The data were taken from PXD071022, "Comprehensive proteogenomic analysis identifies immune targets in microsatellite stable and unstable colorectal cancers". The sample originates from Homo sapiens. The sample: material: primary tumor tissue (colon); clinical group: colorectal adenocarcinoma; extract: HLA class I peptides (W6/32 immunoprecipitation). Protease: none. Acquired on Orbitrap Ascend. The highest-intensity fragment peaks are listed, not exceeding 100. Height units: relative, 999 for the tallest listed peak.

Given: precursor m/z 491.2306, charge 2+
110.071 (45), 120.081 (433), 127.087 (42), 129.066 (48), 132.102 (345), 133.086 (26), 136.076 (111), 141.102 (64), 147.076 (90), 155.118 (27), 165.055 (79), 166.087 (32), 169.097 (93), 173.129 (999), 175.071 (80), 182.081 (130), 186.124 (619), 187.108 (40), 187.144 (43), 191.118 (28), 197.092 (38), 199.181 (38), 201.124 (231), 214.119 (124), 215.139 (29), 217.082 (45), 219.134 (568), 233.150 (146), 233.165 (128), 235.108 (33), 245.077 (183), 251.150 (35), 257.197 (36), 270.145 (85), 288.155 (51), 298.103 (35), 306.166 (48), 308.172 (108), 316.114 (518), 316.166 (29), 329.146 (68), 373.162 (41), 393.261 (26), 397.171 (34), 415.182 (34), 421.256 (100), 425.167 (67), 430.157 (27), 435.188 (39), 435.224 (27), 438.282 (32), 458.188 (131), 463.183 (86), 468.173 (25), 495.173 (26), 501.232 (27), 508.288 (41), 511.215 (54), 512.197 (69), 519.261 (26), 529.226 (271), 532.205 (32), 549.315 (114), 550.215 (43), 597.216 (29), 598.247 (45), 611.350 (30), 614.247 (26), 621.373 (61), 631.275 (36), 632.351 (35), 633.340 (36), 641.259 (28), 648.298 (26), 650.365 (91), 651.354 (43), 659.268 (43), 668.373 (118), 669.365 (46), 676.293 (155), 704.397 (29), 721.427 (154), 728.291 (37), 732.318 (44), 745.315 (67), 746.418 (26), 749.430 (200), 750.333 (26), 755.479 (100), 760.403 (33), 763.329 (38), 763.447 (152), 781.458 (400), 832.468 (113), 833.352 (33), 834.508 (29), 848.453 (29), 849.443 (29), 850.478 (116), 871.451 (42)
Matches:
* NVDEAFSSL - confident
PTMs: none
Explained intensity: 42%
Backbone bonds with an ion: 7 of 8
Species: Homo sapiens
Neutral mass: 980.447 Da
Residues the ladder does not order: N1-V2
Explained peaks: 120.081 Imm-F | 132.102 y1 | 186.124 a2 | 197.092 b2-17 | 201.124 y2-18 | 214.119 b2 | 219.134 y2 | 288.155 y3-18 | 298.103 int(DEA-18) | 306.166 y3 | 316.114 int(DEA) | 329.146 b3 | 415.182 int(VDEA) | 435.188 int(EAFS) | 435.224 y4-18 | 458.188 b4 | 463.183 int(DEAF) | 501.232 a5 | 511.215 b5-18 | 512.197 b5-17 | 529.226 b5 | 648.298 a6 | 659.268 b6-17 | 676.293 b6 | 745.315 b7-18 | 750.333 y7-18 | 763.329 b7
Probably mixed in: SLIGHLQTL, charge 2, m/z 491.29; its peaks: 233.150 y2 | 508.288 b5 | 611.350 y5 | 621.373 b6 | 668.373 y6 | 749.430 b7 | 781.458 y7 | 850.478 b8